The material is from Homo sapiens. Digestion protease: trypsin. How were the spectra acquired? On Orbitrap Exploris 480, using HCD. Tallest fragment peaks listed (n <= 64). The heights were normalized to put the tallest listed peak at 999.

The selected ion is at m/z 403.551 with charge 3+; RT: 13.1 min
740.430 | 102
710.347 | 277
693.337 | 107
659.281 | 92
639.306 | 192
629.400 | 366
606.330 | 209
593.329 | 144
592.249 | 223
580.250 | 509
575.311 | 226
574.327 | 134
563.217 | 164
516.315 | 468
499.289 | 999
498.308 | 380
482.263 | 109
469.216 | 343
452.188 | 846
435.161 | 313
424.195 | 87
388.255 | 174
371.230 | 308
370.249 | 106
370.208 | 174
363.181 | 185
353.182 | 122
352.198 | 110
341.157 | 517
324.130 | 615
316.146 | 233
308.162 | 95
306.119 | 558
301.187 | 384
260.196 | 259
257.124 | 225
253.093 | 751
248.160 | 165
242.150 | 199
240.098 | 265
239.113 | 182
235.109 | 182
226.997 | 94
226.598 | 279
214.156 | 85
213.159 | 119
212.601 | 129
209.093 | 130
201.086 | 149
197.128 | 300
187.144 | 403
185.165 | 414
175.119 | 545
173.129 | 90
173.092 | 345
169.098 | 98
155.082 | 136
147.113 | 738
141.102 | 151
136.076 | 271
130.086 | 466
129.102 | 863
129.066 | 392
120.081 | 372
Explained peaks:
  129.10 y1-18
  130.09 y1-17
  147.11 y1
  214.16 int(QL-28)
  226.60 b4^2
  242.15 int(QL)
  253.09 b2
  257.12 int(QQ)
  260.20 y2
  306.12 b3-18
  324.13 b3
  370.21 int(QQL)
  371.23 y3-17
  388.26 y3
  424.20 a4
  435.16 b4-17
  452.19 b4
  499.29 y4-17
  516.32 y4
  563.22 b5-17
  580.25 b5
  629.40 y5
  693.34 b6
  740.43 y6-17
Suggested sequence: HDAQQLQQLK
Certainty: very strong, 99%
Modifications: none; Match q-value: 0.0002; Source protein: Retinitis pigmentosa 9 protein (RP9, Q8TA86); Position in protein: 37-46; Order not fixed by the main ion series: H1-D2